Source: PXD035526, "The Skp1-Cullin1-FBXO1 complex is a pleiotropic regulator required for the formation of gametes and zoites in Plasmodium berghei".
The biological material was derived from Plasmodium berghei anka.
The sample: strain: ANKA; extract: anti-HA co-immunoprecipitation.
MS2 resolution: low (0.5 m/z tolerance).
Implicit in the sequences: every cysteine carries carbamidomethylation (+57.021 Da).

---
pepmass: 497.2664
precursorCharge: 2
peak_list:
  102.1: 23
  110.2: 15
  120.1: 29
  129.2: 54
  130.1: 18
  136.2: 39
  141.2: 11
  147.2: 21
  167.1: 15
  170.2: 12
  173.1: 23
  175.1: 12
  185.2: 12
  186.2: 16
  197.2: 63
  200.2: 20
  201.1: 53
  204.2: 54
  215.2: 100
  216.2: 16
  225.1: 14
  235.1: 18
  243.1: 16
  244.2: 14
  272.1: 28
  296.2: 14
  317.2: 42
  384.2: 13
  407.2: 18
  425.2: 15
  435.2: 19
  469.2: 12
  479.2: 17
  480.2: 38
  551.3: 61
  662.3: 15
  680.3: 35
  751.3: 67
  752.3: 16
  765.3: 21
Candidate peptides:
  EIAQ[Deamidated]SFLGK (very strong, 99%)
PTMs: deamidation on Q4
Elemental formula: C45H72N10O15
Error: +0.4 ppm
Bonds covered: 6 of 8
Protein match: Endoplasmic reticulum chaperone BIP (BIP, A0A509AJG0)
Taxon: Plasmodium berghei
Residues whose order the peaks leave open: E1-I2, S5-F6
Ions assigned: 215.2 (a2) | 751.3 (y7) | 551.3 (y5) | 204.2 (y2) | 129.2 (y1-H2O) | 317.2 (y3) | 680.3 (y6) | 120.1 (immonium F) | 102.1 (a1) | 147.2 (y1) | 752.3 (y7 isotope) | 243.1 (b2) | 186.2 (y2-H2O) | 662.3 (y6-H2O) | 425.2 (b4-H2O) | 296.2 (b3-H2O) | 225.1 (b2-H2O)